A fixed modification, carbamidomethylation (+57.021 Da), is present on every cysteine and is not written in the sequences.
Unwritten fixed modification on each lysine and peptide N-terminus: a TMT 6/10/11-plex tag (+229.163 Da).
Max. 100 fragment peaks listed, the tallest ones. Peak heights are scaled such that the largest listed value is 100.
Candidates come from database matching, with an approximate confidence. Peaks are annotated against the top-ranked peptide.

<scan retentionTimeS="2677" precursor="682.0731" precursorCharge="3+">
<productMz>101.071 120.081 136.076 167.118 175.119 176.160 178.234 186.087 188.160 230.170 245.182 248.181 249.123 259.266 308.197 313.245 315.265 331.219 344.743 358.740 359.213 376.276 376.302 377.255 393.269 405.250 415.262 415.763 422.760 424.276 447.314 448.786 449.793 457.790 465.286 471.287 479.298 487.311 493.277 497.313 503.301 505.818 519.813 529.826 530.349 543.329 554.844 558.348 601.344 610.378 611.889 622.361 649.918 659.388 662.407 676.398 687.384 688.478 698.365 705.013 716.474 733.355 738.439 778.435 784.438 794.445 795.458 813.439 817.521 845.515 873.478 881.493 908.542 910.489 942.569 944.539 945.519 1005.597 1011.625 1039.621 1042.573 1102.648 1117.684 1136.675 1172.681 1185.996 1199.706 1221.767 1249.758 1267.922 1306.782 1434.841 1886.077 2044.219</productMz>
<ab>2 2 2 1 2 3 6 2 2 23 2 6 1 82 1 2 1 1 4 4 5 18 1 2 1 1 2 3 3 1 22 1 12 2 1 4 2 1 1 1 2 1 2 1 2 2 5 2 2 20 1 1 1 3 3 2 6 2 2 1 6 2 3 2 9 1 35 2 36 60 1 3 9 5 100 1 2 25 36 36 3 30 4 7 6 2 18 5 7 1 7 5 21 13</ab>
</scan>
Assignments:
376.276,y1 +K
447.314,y2 +A
610.378,y3 +Y
738.439,y4 +Q
795.458,y5 +G
908.542,y6 +I
1005.597,y7 +P
503.301,y7^2
1102.648,y8 +P
1199.706,y9 +P
359.213,b1 +E
716.474,b2 +K
358.740,b2^2
845.515,b3 +E
942.569,b4 +P
1039.621,b5 +P
1136.675,b6 +P
1249.758,b7 +I
1306.782,b8 +G
1434.841,b9 +Q
778.435,y5-NH3
331.219,a1
688.478,a2
817.521,a3
1011.625,a5
1221.767,a7
676.398,p-NH3^3
2044.219,p
186.087,int GQ
308.197,int PPI
405.250,int PPPI
487.311,int KE
493.277,int PPIGQ
101.071,imm. Q
136.076,imm. Y
230.170,tag ion
Call: EKEPPPIGQYAK (prob. 99%)
PTMs: only the fixed ones
Cleavages seen: 11 of 11
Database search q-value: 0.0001
Source protein: Uncharacterized MFS-type transporter YitG (yitG, Q796Q1)
Protein's organism: Bacillus subtilis
Measured neutral mass: 2043.197 Da

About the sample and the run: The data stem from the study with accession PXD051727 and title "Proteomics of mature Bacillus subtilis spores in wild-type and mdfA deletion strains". Sample: Bacillus subtilis PY79. Sample details: strain: PY79; material: mature spores; extract: high pH reversed-phase peptide fraction; fraction: 4. Enzymatic digestion was performed using trypsin. Acquired on Orbitrap Fusion.